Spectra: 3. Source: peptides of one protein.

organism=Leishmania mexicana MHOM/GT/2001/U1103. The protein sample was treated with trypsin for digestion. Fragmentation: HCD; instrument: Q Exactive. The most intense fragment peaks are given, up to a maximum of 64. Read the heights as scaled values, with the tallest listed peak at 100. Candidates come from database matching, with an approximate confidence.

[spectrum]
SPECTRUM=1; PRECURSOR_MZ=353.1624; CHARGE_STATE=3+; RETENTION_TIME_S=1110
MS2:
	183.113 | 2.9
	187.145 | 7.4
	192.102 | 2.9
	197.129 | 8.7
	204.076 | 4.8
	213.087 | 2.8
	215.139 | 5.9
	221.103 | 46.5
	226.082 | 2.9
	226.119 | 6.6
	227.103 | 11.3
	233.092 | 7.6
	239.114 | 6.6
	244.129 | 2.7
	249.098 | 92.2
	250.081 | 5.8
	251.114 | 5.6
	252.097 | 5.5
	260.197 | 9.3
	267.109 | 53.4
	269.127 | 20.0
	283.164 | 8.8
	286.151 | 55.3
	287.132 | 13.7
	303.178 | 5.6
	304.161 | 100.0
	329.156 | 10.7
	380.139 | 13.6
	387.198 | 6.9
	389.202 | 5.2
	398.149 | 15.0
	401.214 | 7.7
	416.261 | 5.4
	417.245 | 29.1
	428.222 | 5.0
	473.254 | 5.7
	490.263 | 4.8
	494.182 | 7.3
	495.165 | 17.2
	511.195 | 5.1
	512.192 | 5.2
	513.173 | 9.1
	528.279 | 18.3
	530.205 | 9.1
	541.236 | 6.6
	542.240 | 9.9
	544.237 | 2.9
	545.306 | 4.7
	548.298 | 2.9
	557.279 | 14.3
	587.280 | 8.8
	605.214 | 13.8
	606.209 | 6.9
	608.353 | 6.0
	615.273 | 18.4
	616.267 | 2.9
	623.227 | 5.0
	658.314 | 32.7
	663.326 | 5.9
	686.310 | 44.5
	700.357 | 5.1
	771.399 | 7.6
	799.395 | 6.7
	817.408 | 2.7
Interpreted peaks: a2 (239.114); b2-H2O (249.098); b2 (267.109); y2-H2O (286.151); y2-NH3 (287.132); y2 (304.161); b3-H2O (380.139); b3 (398.149); y3 (417.245); b4-H2O (495.165); int. HMDQ (512.192); b4 (513.173); y4-NH3 (528.279); y4 (545.306); b5-H2O (623.227)
Putative peptide: EHMDQLER
Certainty: 99%

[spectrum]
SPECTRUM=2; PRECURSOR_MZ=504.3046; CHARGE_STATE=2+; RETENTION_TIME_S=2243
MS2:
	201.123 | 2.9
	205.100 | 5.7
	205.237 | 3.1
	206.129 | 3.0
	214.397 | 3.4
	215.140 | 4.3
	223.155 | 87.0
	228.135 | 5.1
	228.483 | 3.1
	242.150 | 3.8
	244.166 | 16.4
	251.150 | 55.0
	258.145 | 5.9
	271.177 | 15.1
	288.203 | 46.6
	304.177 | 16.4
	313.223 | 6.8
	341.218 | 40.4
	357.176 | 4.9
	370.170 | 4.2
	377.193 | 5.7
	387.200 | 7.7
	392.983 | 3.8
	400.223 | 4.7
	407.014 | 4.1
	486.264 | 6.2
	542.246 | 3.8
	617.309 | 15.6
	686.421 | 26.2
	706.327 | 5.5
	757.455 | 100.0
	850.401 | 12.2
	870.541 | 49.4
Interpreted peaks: a2 (223.155); int. AGV (228.135); int. LAG (242.150); b2 (251.150); y2-NH3 (271.177); y2 (288.203); b3-H2O (304.177); int. LAGV (341.218); y3-NH3 (400.223); y6 (686.421); y7 (757.455); y8 (870.541)
Putative peptide: HLAGVIEIR
Certainty: 98%

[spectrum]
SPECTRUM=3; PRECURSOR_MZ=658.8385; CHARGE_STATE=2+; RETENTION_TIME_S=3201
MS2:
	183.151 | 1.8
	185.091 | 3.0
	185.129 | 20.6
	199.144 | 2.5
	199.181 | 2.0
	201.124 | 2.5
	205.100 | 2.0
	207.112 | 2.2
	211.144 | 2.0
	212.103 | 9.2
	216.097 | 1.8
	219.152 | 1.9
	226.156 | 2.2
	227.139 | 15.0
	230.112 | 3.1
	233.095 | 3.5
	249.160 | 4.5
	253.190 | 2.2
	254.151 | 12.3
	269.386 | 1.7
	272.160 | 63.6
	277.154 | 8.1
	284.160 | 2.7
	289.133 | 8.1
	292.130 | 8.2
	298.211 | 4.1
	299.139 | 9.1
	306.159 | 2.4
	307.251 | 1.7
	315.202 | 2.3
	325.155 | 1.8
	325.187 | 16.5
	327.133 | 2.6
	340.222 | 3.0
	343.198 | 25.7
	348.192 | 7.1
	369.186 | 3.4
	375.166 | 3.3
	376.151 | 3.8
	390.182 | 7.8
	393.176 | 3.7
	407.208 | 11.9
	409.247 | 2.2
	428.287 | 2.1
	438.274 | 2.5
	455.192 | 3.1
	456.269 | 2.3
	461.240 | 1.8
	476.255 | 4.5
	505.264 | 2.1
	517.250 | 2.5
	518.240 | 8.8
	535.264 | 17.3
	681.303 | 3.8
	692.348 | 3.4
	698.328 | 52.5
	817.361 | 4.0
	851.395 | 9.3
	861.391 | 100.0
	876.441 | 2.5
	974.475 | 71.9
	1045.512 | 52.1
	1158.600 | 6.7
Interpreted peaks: int. AL (185.129); int. TM-CO (205.100); int. QT-H2O (212.103); int. QT (230.112); int. TM (233.095); int. LY-CO (249.160); b3-H2O (254.151); b3 (272.160); int. LY (277.154); y2-NH3 (289.133); int. YQ (292.130); int. LAL (298.211); int. YY-CO (299.139); y2 (306.159); a4 (315.202); b4-H2O (325.187); int. YY (327.133); b4 (343.198); int. ALY (348.192); int. YQT-H2O (375.166); y3-NH3 (390.182); int. YQT (393.176); y3 (407.208); b5-H2O (438.274); int. YYQ (455.192); y4-H2O (517.250); y4-NH3 (518.240); y4 (535.264); y5-NH3 (681.303); y5 (698.328); y6 (861.391); y7 (974.475); y8 (1045.512); y9 (1158.600)
Putative peptide: SALALYYQTMR
Certainty: 99%

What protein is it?
Nucleolar complex protein 2 (LMXM_18_1610, E9ARU5).

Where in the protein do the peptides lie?
HLAGVIEIR (17-25), EHMDQLER (56-63), SALALYYQTMR (597-607).

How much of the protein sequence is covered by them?
4% coverage, from 28 of 654 residues.